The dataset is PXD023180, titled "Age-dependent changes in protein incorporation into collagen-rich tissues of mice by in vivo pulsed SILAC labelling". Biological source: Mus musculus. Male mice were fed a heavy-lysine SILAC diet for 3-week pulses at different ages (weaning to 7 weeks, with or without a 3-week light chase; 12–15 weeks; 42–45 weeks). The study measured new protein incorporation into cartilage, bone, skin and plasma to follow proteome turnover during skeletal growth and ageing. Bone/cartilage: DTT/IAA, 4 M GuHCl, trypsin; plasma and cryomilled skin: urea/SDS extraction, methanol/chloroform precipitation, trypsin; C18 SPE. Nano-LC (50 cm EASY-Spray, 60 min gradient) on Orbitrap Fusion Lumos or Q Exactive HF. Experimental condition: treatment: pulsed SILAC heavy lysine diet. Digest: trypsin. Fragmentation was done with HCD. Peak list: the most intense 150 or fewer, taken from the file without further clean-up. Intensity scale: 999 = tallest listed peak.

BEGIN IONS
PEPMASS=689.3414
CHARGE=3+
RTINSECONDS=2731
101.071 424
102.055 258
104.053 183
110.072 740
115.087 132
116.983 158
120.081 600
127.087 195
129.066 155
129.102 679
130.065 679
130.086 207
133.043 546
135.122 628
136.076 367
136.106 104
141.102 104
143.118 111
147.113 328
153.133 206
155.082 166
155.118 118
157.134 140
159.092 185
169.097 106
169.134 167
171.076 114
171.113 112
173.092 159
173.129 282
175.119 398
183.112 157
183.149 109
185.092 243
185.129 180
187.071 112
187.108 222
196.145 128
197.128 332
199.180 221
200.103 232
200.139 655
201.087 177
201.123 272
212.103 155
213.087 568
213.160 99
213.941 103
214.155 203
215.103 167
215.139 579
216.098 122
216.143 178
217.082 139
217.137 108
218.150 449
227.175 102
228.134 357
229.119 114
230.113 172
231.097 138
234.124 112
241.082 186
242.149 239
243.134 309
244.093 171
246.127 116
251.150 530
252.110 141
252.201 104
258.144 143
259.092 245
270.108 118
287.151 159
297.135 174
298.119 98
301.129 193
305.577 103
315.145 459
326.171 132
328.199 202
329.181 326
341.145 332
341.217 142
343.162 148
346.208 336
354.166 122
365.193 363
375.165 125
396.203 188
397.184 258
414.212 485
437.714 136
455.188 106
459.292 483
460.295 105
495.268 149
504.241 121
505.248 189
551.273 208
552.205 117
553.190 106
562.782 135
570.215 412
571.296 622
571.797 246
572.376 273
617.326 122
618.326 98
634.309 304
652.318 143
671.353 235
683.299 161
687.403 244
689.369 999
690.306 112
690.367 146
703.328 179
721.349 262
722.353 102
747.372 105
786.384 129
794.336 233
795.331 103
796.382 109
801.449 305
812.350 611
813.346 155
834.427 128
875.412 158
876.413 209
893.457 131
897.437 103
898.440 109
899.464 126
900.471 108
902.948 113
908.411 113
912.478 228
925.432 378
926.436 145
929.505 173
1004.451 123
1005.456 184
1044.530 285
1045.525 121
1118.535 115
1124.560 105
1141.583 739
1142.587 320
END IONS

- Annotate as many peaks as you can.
  147.113,y1
218.150,y2
346.208,y3
459.292,y4
572.376,y5
687.403,y6
801.449,y7
929.505,y8
1044.530,y9
1141.583,y10
571.296,y10^2+
251.150,b2
365.193,b3
551.273,b4
652.318,b5
812.350,b6
925.432,b7
129.102,y1-H2O
130.086,y1-NH3
200.139,y2-H2O
201.123,y2-NH3
328.199,y3-H2O
329.181,y3-NH3
912.478,y8-NH3
1124.560,y10-NH3
562.782,y10-NH3^2+
634.309,b5-H2O
794.336,b6-H2O
908.411,b7-NH3
1005.456,b8-NH3
897.437,a7
326.171,LPD internal
341.145,PDQ internal
343.162,NDI internal
455.188,PDQN internal
570.215,PDQND internal
683.299,PDQNDI internal
101.071,Imm-Q
110.072,Imm-H
133.043,Imm-C(cam)
159.092,Imm-W
460.295,y4 isotope
571.797,y10^2+ isotope
813.346,b6 isotope
898.440,a7 isotope
926.436,b7 isotope
1045.525,y9 isotope
1142.587,y10 isotope

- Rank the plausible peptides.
  LHNWTC[+57.0215]LPDQNDIIQAK
ID confidence: almost certain

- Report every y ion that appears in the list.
  y1, y2, y3, y4, y5, y6, y7, y8, y9 and y10.

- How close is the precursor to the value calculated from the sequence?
  theoretical_mz=689.3423; error=-1.3 ppm.